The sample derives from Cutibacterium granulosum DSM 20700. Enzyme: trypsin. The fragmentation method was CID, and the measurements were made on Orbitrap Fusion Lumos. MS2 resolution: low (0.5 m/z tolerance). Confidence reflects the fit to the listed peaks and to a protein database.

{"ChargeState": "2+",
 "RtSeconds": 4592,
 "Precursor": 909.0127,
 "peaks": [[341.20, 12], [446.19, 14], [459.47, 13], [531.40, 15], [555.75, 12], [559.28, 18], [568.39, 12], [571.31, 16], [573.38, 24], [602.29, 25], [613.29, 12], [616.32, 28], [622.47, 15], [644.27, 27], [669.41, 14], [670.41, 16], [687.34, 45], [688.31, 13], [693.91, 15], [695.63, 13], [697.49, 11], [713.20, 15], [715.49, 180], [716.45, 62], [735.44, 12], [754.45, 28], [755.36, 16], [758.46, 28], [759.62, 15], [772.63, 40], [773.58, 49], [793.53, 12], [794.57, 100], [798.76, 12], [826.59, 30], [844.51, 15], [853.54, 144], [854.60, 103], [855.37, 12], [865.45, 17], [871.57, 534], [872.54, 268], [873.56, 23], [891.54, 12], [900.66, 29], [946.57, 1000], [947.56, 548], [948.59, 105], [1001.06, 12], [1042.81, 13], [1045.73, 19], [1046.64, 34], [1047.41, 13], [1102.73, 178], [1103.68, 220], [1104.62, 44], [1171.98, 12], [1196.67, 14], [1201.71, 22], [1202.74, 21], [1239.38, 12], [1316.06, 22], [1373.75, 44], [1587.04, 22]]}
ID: ALLFGGGVGVPPMYLLGR (high)
Bonds covered: 5 of 17
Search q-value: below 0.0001
Protein match: Dihydroorotate dehydrogenase B (NAD(+)), electron transfer subunit (pyrK, U1GNN9)
Position in protein: 108-125
Species: Cutibacterium granulosum
Precursor neutral mass: 1816.011 Da
Fragment assignments: 946.57 [y(8)]; 1102.73 [y(10)]; 1201.71 [y(11)]; 616.32 [b(7)]; 715.49 [b(8)]; 772.63 [b(9)]; 871.57 [b(10)]; 1196.67 [b(13)]; 754.45 [b(9)-H2O]; 853.54 [b(10)-H2O]; 716.45 [b(8) 13C]; 755.36 [b(9)-H2O 13C]; 872.54 [b(10) 13C]; 947.56 [y(8) 13C]